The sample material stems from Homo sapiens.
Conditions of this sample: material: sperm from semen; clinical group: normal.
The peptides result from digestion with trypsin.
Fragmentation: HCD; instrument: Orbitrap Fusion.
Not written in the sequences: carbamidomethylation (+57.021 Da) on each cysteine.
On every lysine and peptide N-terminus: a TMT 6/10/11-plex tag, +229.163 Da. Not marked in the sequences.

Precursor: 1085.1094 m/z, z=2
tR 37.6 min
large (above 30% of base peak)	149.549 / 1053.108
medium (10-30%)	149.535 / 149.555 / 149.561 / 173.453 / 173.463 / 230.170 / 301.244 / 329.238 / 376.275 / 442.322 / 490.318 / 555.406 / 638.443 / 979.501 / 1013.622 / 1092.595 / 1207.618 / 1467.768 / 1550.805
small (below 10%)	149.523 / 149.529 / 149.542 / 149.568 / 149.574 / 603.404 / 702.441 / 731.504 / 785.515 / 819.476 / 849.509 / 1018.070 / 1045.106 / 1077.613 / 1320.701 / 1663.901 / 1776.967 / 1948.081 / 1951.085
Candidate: VLLM(ox)FLDICSELNK (almost certain)
PTMs: oxidation on M4 | Formula: C92[13C]8H167N19[15N]2O27S2 | Error: +2.4 ppm | Matched intensity: 70% | Bonds covered: 12 of 13 | Observed mass: 2168.204 Da
Peak annotations: 230.170 tag ion | 301.244 a1 | 329.238 b1 | 376.275 y1 | 442.322 b2 | 490.318 y2 | 555.406 b3 | 603.404 y3 | 638.443 b4-CH4SO | 702.441 b4 | 785.515 b5-CH4SO | 819.476 y5 | 849.509 b5 | 979.501 y6 | 1013.622 b7-CH4SO | 1053.108 precursor-CH4SO^2+ | 1077.613 b7 | 1092.595 y7 | 1207.618 y8 | 1320.701 y9 | 1467.768 y10 | 1550.805 y11-CH4SO | 1663.901 y12-CH4SO | 1776.967 y13-CH4SO